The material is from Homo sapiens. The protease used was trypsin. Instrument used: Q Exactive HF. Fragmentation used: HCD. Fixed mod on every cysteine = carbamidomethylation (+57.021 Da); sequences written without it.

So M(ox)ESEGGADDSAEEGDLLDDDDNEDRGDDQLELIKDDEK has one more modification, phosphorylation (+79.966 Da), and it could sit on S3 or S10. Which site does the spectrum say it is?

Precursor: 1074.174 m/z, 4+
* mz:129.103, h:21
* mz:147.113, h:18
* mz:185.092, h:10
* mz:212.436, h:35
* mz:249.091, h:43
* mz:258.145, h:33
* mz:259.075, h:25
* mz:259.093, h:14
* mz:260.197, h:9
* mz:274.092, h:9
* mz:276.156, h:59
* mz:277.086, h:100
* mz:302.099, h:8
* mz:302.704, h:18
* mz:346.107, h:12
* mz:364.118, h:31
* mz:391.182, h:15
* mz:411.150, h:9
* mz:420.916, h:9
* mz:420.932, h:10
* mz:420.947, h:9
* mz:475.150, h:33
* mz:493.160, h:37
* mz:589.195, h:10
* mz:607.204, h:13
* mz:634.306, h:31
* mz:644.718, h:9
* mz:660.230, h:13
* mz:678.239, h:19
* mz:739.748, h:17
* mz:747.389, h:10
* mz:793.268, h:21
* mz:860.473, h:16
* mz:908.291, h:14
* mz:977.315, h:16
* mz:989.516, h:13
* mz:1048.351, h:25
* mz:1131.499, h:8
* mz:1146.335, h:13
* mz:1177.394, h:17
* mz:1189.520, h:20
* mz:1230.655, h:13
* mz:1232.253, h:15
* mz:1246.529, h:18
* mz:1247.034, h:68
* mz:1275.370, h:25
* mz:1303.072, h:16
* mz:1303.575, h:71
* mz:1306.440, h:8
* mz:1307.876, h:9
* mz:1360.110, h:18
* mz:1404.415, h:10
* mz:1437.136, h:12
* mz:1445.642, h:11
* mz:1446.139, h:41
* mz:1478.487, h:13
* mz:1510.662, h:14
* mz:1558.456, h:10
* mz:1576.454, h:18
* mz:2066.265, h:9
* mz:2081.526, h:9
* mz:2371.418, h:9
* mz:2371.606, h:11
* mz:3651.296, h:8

Compatible with b3 at 364.118, b4 at 493.160 and b8 at 793.268: S10. Not compatible: S3. The modification resides on S10; written in full, M(ox)ESEGGADDS(ph)AEEGDLLDDDDNEDRGDDQLELIKDDEK.

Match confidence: firm
Fragment ions:
| m/z | ion |
|---|---|
| 129.10 | y1-H2O |
| 147.11 | y1 |
| 249.09 | a2 |
| 258.15 | y2-H2O |
| 259.08 | b2-H2O |
| 259.09 | int EE |
| 276.16 | y2 |
| 277.09 | b2 |
| 302.10 | int ADD |
| 346.11 | b3-H2O |
| 364.12 | b3 |
| 391.18 | y3 |
| 475.15 | b4-H2O |
| 493.16 | b4 |
| 589.20 | b6-H2O |
| 607.20 | b6 |
| 634.31 | y5 |
| 660.23 | b7-H2O |
| 678.24 | b7 |
| 747.39 | y6 |
| 793.27 | b8 |
| 860.47 | y7 |
| 908.29 | b9 |
| 977.32 | b10-H3PO4 |
| 989.52 | y8 |
| 1048.35 | b11-H3PO4 |
| 1131.50 | y19++ |
| 1146.34 | b11 |
| 1177.39 | b12-H3PO4 |
| 1230.66 | y10 |
| 1246.53 | y21++ |
| 1275.37 | b12 |
| 1303.07 | y22++ |
| 1306.44 | b13-H3PO4 |
| 1404.42 | b13 |
| 1437.14 | y25-NH3++ |
| 1445.64 | y25++ |
| 1478.49 | b15-H3PO4 |
| 1558.46 | b15-H2O |
| 1576.45 | b15 |